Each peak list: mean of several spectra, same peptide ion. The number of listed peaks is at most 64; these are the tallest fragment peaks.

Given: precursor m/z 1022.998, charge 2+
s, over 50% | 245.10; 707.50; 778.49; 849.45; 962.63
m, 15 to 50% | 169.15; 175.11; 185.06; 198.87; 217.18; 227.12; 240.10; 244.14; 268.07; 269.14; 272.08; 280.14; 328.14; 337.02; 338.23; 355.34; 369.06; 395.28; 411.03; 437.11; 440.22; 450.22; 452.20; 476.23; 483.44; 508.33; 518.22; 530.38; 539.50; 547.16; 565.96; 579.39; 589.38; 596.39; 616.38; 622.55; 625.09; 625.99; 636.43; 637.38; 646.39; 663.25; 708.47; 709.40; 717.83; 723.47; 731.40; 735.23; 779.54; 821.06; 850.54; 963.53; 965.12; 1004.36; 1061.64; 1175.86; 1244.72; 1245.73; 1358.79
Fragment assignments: [(175.11, "y(1) +R"), (338.23, "y(2) +Y"), (395.28, "y(3) +G"), (508.33, "y(4) +L"), (579.39, "y(5) +A"), (636.43, "y(6) +G"), (707.50, "y(7) +A"), (778.49, "y(8) +A"), (849.45, "y(9) +A"), (962.63, "y(10) +L"), (1061.64, "y(11) +V"), (1175.86, "y(12) +N"), (245.10, "b(2) +LM"), (518.22, "b(5) +TTA"), (589.38, "b(6) +A"), (1244.72, "y(13)-98"), (1358.79, "y(14)-98"), (227.12, "b(2)-18"), (328.14, "b(3)-18"), (217.18, "a(2)"), (708.47, "y(7) isotope"), (779.54, "y(8) isotope"), (850.54, "y(9) isotope"), (963.53, "y(10) isotope"), (1245.73, "y(13)-98 isotope")]
Peptide: LMTTAANS[Phospho]NVLAAAGALGYR, very high, 98%
Molecular formula: C84H142N25O30PS | Bonds covered: 15 of 19

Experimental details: Taxon: Zea mays. Fragmentation was carried out by HCD. Expect fragment mass errors of up to 0.5 m/z.